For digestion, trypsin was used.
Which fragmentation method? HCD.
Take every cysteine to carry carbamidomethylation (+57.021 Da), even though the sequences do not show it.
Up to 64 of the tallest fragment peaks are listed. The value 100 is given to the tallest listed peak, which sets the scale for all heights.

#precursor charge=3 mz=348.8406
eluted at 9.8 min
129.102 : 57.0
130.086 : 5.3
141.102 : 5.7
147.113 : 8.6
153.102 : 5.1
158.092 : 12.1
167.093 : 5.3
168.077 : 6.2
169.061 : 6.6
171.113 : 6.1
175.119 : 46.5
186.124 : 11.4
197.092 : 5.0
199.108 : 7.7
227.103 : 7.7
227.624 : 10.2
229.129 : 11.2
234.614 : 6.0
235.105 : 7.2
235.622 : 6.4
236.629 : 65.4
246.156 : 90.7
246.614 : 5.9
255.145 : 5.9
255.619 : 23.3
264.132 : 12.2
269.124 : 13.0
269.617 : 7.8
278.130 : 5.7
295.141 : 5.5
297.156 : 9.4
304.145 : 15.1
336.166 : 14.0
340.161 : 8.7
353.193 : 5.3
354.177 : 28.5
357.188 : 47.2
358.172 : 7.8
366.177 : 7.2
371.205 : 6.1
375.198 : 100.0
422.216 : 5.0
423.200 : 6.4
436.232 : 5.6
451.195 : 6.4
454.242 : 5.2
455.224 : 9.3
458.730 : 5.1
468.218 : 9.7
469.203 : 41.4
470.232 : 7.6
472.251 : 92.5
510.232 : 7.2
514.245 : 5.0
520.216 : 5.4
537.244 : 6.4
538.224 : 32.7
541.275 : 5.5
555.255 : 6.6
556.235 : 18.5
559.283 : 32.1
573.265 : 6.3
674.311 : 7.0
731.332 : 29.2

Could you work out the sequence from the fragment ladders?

Precursor (3+) at m/z 348.8406: neutral mass 1043.500 Da.

y-ion ladder, read starting at the C-terminus, from H2O plus a proton (19.018):
y1 175.119: +156.101 = R
y2 246.156: +71.037 = A
y3 375.198: +129.042 = E
y4 472.251: +97.053 = P
y5 559.283: +87.032 = S
y6 674.311: +115.028 = D
y7 731.332: +57.021 = G
MH+ minus the last y ion: 313.18 = a gap, left open

From the N-terminus, the b series, with one proton (1.007) as its origin:
b? 371.205: +370.198 = a gap, left open
b? 573.265: +202.060 = possibly A + M, or D + S (order not shown)

The steps fix {313.18}GDSPEAR, where a mass stands for residues that they leave open.

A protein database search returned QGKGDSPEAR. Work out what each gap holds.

QGK weighs 313.175, for the gap of 313.18.
Peptide mass: 1043.500 Da (calculated).

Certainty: high
Peak identities: 175.12 = y1 | 246.16 = y2 | 375.20 = y3 | 472.25 = y4 | 236.63 = y4++ | 559.28 = y5 | 674.31 = y6 | 731.33 = y7 | 458.73 = y9++ | 371.21 = b4 | 573.27 = b6 | 229.13 = y2-NH3 | 357.19 = y3-H2O | 358.17 = y3-NH3 | 454.24 = y4-H2O | 455.22 = y4-NH3 | 227.62 = y4-H2O++ | 541.28 = y5-H2O | 168.08 = b2-H2O | 169.06 = b2-NH3 | 297.16 = b3-NH3 | 353.19 = b4-H2O | 354.18 = b4-NH3 | 468.22 = b5-H2O | 469.20 = b5-NH3 | 234.61 = b5-H2O++ | 235.11 = b5-NH3++ | 555.26 = b6-H2O | 556.24 = b6-NH3 | 278.13 = b6-H2O++ | 158.09 = a2 | 186.12 = internal GK | 199.11 = internal PE-CO | 227.10 = internal PE